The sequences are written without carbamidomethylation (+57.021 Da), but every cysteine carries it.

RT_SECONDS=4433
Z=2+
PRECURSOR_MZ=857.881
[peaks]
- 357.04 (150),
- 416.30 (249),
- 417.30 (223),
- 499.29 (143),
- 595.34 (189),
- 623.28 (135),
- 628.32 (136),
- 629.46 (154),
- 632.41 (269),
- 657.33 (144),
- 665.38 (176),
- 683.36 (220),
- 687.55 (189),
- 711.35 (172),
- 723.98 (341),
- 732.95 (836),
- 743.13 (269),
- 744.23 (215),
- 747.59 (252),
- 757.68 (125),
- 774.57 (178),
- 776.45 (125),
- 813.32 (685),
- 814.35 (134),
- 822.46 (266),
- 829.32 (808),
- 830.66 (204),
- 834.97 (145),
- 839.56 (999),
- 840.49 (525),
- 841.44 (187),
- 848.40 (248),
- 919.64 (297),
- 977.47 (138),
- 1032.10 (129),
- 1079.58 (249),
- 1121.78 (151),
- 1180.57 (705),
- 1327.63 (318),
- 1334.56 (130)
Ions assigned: 632.41 = y5, 848.40 = y7, 919.64 = y8, 1079.58 = y9, 1180.57 = y10, 1327.63 = y11, 732.95 = y12++, 776.45 = y13++, 657.33 = b11++, 723.98 = y12-H2O++
Proposed peptide: YSHFTCATDTENIR [secure, 99%]
PTMs: only the fixed ones
Molecular formula: C72H107N21O26S
Explained intensity: 32%
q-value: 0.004
Neutral mass: 1713.747 Da
Order not shown by the fragments: T8-D9, T10-E11, N12-R14

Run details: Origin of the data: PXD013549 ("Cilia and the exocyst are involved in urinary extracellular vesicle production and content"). The analysed material came from Canis lupus familiaris. The sample: strain: MDCK; material: extracellular vesicles from conditioned medium; medium: MEM with 5% exosome-depleted FBS; extract: ultracentrifugation pellet, tryptic digest. Digestion of the proteins employed trypsin. The measurements were made on LTQ Orbitrap Elite. Fragments were measured at unit resolution, so match them within 0.5 m/z.